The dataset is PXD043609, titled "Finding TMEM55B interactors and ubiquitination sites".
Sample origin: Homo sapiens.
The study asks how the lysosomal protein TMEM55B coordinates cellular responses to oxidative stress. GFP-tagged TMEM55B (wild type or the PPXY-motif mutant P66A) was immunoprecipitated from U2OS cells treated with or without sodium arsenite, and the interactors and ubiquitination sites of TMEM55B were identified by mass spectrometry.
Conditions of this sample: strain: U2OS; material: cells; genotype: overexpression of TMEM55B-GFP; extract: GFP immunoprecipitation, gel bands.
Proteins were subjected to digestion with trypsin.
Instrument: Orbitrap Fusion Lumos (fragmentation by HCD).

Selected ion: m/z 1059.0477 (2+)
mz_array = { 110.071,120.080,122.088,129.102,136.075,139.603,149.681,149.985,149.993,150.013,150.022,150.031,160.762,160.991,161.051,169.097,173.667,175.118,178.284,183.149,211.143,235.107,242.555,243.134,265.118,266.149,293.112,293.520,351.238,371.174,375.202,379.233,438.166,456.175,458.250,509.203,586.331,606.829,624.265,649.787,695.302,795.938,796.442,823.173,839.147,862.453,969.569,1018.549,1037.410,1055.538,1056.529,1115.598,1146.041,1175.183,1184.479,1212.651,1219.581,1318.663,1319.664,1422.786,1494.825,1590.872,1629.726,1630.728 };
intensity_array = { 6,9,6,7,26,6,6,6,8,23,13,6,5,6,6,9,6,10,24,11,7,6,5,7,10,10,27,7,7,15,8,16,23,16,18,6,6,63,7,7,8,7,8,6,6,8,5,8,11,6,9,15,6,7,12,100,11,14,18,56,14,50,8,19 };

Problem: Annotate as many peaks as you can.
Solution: 1212.651 (y11), 606.829 (y11^2), 1422.786 (y13), 1590.872 (y15), 293.112 (b2), 136.075 (immonium Y), 438.166 (b3-18), 458.250 (y3), 456.175 (b3), 379.233 (int. PAPL), 1115.598 (y10), 183.149 (int. PL-28), 265.118 (a2), 266.149 (int. PAP), 175.118 (y1), 120.080 (immonium F), 169.097 (int. AP), 862.453 (y7), 796.442 (y15^2 13C), 695.302 (b6), 1018.549 (y9), 211.143 (int. PL), 624.265 (b5), 795.938 (y15^2), 509.203 (b4-18), 235.107 (int. YA)

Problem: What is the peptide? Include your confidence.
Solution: EYYAPAPLPPGVSGFLPWR (near certain)

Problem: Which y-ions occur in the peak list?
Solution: y1, y3, y7, y9, y10, y11, y13 and y15.

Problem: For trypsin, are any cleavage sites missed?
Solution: Count: 0.

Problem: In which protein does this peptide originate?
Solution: Centrosomal protein of 78 kDa (CEP78, Q5JTW2), residues 375 to 393.

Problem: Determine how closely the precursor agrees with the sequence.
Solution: Taking 1059.0464 as the calculated m/z, the error equals +1.3 ppm.